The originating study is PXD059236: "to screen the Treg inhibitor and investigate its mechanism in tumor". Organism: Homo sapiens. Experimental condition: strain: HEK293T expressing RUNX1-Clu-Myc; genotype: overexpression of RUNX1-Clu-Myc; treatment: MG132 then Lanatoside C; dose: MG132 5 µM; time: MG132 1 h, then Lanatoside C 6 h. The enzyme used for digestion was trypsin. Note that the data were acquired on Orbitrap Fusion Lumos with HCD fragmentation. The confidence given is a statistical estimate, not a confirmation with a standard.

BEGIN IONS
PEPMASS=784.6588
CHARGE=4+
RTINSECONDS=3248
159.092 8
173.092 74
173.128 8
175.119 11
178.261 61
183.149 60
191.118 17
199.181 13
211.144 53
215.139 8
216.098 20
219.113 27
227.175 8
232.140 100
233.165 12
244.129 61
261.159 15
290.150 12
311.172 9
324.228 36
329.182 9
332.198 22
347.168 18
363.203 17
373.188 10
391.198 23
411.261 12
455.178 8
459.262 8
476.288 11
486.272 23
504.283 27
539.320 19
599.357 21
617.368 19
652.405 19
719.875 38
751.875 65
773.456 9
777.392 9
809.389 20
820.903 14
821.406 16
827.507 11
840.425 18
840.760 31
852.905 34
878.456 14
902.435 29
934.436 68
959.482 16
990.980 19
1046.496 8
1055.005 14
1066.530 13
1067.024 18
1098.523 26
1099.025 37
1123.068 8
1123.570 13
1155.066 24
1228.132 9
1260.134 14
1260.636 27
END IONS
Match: TAAFLLPILSQIYSDGPGEALRAM[Oxidation]KEN[Deamidated]GR
ID confidence: probable, 85%
Other candidates: TAAFLLPILSQIYSDGP[Oxidation]GEALRAMKEN[Deamidated]GR, outside chance, 15%
PTMs: oxidation on M24 and deamidation on N27
Elemental formula: C138H223N37O44S
Theoretical neutral mass: 3134.6070 Da
Matched intensity: 91%
Cleavages seen: 16 of 28
From protein: ATP-dependent RNA helicase DDX3X (DDX3X, O00571)
Location: 231-259
Measured neutral mass: 3134.606 Da
Residues the ladder does not order: T1-A2, P7-I8, G16-E26
Annotation, assuming the first: y(1) (175.12), y(2) (232.14), y(3) (347.17), y(14)^2+ (751.88), y(15)^2+ (809.39), y(16)^2+ (852.91), y(17)^2+ (934.44), y(18)^2+ (990.98), y(19)^2+ (1055.01), y(20)^2+ (1098.52), y(21)^2+ (1155.07), y(23)^2+ (1260.13), y(23)^3+ (840.43), b(2) (173.09), b(3) (244.13), b(4) (391.20), b(5) (504.28), b(6) (617.37), b(8) (827.51), y(14)-64^2+ (719.88), y(15)-64^2+ (777.39), y(16)-64^2+ (820.90), y(17)-64^2+ (902.44), y(19)-17^2+ (1046.50), y(20)-64^2+ (1066.53), y(21)-64^2+ (1123.07), y(23)-64^2+ (1228.13), b(4)-18 (373.19), b(5)-18 (486.27), b(6)-18 (599.36), a(4) (363.20), a(5) (476.29), internal-LP-28 (183.15), internal-AF-28 (191.12), internal-LL-28 (199.18), internal-LP (211.14), internal-SQ (216.10), internal-AF (219.11), internal-LL (227.18), internal-FL-28 (233.17), internal-FL (261.16), internal-AAF (290.15), internal-LSQ-18 (311.17), internal-LLP (324.23), internal-LSQ (329.18), internal-AFL (332.20), internal-PILS (411.26), internal-PILSQ (539.32), internal-PILSQI (652.41), y(16)-64^2+ isotope (821.41), y(23)^3+ isotope (840.76), y(20)-64^2+ isotope (1067.02), y(20)^2+ isotope (1099.03), y(21)-64^2+ isotope (1123.57), y(23)^2+ isotope (1260.64)